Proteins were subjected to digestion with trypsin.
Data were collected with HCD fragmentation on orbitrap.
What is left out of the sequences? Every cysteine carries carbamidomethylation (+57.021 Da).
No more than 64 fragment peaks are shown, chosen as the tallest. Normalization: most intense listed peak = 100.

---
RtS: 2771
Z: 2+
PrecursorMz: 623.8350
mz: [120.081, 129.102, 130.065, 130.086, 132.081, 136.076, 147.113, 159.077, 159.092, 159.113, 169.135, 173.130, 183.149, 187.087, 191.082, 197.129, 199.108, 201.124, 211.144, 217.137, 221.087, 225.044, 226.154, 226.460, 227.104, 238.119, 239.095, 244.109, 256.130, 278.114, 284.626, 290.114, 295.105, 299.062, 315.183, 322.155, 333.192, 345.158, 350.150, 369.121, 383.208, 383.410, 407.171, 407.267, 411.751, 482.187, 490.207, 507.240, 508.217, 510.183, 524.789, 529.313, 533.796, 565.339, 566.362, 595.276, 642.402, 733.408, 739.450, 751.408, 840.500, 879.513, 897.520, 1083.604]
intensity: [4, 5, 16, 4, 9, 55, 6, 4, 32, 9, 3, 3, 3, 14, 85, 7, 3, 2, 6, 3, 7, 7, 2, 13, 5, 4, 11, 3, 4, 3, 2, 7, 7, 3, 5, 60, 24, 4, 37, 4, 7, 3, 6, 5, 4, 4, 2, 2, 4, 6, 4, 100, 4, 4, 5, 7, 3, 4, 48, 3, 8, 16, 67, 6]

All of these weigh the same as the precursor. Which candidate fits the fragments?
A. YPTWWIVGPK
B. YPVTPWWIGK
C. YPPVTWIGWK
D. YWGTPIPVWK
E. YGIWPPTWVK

Final answer: D, YWGTPIPVWK. Ion matches (b and y): 2 for A, 2 for B, 3 for C, 11 for D and 2 for E.

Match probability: 99%
Fragment ions:
129.102	y1-H2O
130.086	y1-NH3
136.076	imm. Y
147.113	y1
159.077	GT internal
159.092	imm. W
169.135	PV-CO internal
183.149	PI-CO internal
197.129	PV internal
199.108	TP internal
211.144	PI internal
238.119	GTP-H2O internal
244.109	WG internal
256.130	GTP internal
315.183	y2-H2O
322.155	a2
333.192	y2
345.158	WGT internal
350.150	b2
383.208	PVW internal
407.171	b3
407.267	PIPV internal
411.751	y7-H2O^2+
490.207	b4-H2O
508.217	b4
529.313	y4
642.402	y5
739.450	y6
840.500	y7
879.513	y8-H2O
897.520	y8
1083.604	y9